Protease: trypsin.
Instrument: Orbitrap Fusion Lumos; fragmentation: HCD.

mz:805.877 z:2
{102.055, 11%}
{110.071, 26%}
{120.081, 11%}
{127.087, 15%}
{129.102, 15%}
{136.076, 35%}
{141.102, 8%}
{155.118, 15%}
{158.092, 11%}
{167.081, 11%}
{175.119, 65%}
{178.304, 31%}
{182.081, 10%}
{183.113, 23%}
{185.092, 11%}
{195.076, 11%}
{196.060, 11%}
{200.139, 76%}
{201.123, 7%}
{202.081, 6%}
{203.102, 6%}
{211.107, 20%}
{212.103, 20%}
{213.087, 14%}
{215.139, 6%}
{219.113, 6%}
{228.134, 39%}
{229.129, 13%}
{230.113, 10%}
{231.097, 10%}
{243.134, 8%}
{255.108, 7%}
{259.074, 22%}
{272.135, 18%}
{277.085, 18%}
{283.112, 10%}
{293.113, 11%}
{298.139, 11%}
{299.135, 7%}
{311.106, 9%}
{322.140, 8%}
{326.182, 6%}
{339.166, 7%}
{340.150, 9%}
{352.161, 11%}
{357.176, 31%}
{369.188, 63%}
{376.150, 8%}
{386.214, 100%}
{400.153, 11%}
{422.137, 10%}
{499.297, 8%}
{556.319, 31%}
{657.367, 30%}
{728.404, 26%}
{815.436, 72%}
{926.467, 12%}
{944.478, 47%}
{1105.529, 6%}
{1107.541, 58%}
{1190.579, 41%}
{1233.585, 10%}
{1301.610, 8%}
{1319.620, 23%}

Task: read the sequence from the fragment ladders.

Taking the precursor at m/z 805.877 with its charge of 2+, we get a neutral mass of 1609.739 Da.

The y ladder begins at 19.018 (water plus a proton) and is read from the C-terminus:
y1 175.119: +156.101 = R
y3 386.214: +211.095 = a gap consistent with N + P
y4 499.297: +113.083 = L/I
y5 556.319: +57.022 = G
y6 657.367: +101.048 = T
y7 728.404: +71.037 = A
y8 815.436: +87.032 = S
y9 944.478: +129.042 = E
y10 1107.541: +163.063 = Y
From the last y ion to the intact peptide (MH+): 503.21 = a gap (residues unknown)

With a proton (1.007) as the starting point, the b ladder from the N-terminus reads:
b2 228.134: +227.127 = a gap consistent with A + R, or L/I + N, or Q + V
b3 357.176: +129.042 = E

b 357.176 plus y 1107.541 differs from the neutral mass plus two protons by 147.04 = M(+15.99)

What the steps support is [227.127]EM[Oxidation]YESATGL[211.095]R; they leave the rest open. Mass does not tell L from I, so L stands for either.

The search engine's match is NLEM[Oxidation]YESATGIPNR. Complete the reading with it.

227.127 Da is NL, whose residues add up to 227.127.
211.095 Da is PN, whose residues add up to 211.096.
Its calculated mass is 1609.741 Da, and the precursor gives 1609.739.

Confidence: 0.99
Peaks accounted for: 175.12 is y1, 386.21 is y3, 499.30 is y4, 556.32 is y5, 657.37 is y6, 728.40 is y7, 815.44 is y8, 944.48 is y9, 1107.54 is y10, 228.13 is b2, 357.18 is b3, 158.09 is y1-NH3, 272.14 is y2-NH3, 369.19 is y3-NH3, 926.47 is y9-H2O, 1190.58 is y11-CH4SO, 1319.62 is y12-CH4SO, 211.11 is b2-NH3, 339.17 is b3-H2O, 340.15 is b3-NH3, 200.14 is a2, 212.10 is internal PN, 215.14 is internal LE-CO, 230.11 is internal ATG, 243.13 is internal LE, 259.07 is internal EM[Oxidation]-H2O, 277.09 is internal EM[Oxidation], 283.11 is internal M[Oxidation]Y-CO, 293.11 is internal YE, 311.11 is internal M[Oxidation]Y, 102.06 is E immonium, 136.08 is Y immonium